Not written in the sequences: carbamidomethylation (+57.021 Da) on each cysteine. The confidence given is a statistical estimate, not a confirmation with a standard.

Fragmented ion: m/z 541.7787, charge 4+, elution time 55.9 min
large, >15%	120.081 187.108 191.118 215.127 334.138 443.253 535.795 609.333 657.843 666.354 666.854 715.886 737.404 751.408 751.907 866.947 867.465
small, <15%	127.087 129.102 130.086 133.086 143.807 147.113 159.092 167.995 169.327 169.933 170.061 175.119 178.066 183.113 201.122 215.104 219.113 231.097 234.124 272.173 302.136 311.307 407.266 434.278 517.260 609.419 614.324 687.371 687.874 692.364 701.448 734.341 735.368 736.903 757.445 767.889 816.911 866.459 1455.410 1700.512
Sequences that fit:
#1 AFDVTEAVNFWQQLSRPR, probability 0.99
Formula: C98H146N28O28
Error: -0.2 ppm
Intensity explained: 68%
Bond coverage: 10 of 17
Observed mass: 2163.086 Da
Residues the ladder does not order: A1-F2, T5-E6, W11-R16
Assigned peaks: 120.081 [imm(F)], 159.092 [imm(W)], 175.119 [y1], 183.113 [internal-VT-18], 187.108 [internal-DV-28], 191.118 [a2], 201.122 [internal-VT], 215.104 [internal-DV], 219.113 [b2], 231.097 [internal-TE], 272.173 [y2], 302.136 [internal-TEA], 334.138 [b3], 535.795 [y8^2], 609.333 [y9^2], 657.843 [y10-17^2], 666.354 [y10^2], 666.854 [y10^2+i], 715.886 [y11^2], 734.341 [b7], 751.408 [y12^2], 751.907 [y12^2+i], 866.459 [y14^2], 867.465 [y7-17]

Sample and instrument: The sample was obtained from Homo sapiens. Digestion enzyme: trypsin. Precursor fragmentation: HCD.